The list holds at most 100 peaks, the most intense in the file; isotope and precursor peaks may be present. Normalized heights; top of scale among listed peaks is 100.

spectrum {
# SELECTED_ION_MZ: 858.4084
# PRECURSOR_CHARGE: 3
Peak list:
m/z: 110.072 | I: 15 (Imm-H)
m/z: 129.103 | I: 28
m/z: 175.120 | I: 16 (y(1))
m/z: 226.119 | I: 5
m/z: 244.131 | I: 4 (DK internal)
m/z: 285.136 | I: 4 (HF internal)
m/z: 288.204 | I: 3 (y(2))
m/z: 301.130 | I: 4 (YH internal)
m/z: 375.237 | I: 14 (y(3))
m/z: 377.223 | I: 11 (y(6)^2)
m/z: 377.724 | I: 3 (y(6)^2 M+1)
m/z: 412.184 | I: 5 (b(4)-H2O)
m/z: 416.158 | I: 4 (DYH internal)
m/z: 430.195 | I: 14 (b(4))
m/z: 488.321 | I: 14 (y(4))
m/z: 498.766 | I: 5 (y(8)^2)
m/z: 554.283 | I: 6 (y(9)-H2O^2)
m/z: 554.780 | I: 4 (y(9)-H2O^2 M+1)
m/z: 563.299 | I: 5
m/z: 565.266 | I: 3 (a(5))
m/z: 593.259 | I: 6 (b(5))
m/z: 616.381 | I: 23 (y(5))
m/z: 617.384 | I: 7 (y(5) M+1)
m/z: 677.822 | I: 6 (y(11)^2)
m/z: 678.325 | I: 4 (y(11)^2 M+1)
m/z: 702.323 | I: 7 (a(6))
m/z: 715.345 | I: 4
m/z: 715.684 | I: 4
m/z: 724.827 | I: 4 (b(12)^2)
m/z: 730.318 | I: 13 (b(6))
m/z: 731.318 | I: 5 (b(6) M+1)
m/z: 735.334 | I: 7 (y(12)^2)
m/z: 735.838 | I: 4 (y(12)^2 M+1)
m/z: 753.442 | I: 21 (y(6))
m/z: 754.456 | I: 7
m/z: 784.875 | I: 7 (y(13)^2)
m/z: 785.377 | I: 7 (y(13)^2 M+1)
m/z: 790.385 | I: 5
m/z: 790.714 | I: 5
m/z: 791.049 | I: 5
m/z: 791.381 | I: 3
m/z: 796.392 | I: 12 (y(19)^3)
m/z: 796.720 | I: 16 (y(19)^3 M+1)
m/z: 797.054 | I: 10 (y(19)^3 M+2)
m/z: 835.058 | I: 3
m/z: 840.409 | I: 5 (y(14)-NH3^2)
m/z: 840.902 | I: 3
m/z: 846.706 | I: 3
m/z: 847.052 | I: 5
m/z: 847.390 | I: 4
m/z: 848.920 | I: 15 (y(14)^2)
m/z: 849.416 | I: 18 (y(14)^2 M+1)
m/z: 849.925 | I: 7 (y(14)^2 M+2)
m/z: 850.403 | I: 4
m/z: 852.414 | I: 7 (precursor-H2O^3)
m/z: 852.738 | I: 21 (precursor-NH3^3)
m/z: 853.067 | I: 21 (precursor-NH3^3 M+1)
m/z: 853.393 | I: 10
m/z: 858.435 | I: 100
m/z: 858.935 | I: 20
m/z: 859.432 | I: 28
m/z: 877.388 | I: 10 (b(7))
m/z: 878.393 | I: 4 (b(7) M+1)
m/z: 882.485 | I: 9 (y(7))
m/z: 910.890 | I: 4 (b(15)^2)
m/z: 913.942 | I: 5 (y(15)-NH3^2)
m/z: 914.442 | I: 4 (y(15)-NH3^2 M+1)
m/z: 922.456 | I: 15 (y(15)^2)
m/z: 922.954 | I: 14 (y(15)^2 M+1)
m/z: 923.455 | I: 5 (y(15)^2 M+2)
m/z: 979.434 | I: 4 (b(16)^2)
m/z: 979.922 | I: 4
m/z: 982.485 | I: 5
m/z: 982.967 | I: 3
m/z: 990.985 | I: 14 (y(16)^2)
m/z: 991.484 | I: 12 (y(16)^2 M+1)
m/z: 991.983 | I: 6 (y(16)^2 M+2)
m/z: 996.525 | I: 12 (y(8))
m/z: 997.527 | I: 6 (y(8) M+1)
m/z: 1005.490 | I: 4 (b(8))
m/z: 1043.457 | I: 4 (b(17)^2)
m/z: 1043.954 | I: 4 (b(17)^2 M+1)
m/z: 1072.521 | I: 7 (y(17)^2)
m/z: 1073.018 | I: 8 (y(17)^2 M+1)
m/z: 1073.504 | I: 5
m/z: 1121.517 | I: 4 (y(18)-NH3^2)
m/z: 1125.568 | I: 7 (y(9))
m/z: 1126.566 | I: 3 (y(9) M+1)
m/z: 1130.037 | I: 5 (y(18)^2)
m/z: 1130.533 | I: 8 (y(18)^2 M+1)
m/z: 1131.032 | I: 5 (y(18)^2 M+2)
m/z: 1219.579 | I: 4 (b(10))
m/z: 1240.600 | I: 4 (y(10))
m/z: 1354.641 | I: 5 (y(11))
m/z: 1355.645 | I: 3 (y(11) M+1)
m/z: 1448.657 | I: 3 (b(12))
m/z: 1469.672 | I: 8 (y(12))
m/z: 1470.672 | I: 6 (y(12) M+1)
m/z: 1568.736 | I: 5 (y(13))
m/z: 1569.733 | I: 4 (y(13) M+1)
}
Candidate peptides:
1) ADKDYHFKVDNDENEHQLSLR, confident, 99%
Mods: none
Molecular formula: C110H165N33O39
Cleavages seen: 19 of 20
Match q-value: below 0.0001
Source protein: Nucleophosmin (NPM1, P06748)
Location: 25-45
Protein's organism: Homo sapiens
Precursor neutral mass: 2572.203 Da
Residues whose order the peaks leave open: A1-D2

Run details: The specimen is from Homo sapiens. Experimental condition: material: integrin adhesion complexes from keratinocytes; time: 72 h culture; extract: DTBP-crosslinked integrin adhesion complex isolation, in-gel trypsin digestion. The proteins underwent trypsin digestion. Measurements were performed with Q Exactive HF as the instrument.